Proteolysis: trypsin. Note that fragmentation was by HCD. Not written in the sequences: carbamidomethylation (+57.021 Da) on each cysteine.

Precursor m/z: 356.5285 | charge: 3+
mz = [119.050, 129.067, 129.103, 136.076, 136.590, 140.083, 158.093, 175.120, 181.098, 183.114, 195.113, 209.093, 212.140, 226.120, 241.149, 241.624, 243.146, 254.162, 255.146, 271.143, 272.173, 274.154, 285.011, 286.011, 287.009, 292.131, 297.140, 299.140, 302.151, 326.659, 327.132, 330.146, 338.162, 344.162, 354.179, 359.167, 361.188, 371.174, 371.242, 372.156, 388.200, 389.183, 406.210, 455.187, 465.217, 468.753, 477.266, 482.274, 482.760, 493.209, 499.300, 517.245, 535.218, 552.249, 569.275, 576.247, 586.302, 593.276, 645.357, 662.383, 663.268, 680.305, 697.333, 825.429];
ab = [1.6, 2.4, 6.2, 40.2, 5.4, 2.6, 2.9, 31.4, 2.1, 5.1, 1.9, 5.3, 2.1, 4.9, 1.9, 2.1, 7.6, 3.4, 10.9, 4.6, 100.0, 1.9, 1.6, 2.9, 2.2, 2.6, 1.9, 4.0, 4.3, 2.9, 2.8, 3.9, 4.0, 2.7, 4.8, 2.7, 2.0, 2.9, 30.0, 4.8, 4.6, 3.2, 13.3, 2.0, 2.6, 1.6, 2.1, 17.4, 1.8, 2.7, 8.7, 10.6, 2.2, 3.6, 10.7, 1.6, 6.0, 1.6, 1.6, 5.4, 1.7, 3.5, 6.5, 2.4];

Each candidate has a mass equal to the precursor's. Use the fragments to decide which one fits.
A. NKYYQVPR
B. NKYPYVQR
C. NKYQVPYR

A fits best. Count of matched b and y ions: 11 for A, 5 for B and 5 for C.

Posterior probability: 0.99
Fragment matches: y1 (175.120), y2 (272.173), y2^2+ (136.590), y3 (371.242), y4 (499.300), y6 (825.429), y7^2+ (477.266), b2 (243.146), b3 (406.210), b4 (569.275), b5 (697.333), y1-17 (158.093), y2-18 (254.162), y2-17 (255.146), y4-17 (482.274), y7-17^2+ (468.753), b2-17 (226.120), b3-18 (388.200), b3-17 (389.183), b4-17 (552.249), b5-17 (680.305), internal YQ (292.131), Y immonium (136.076)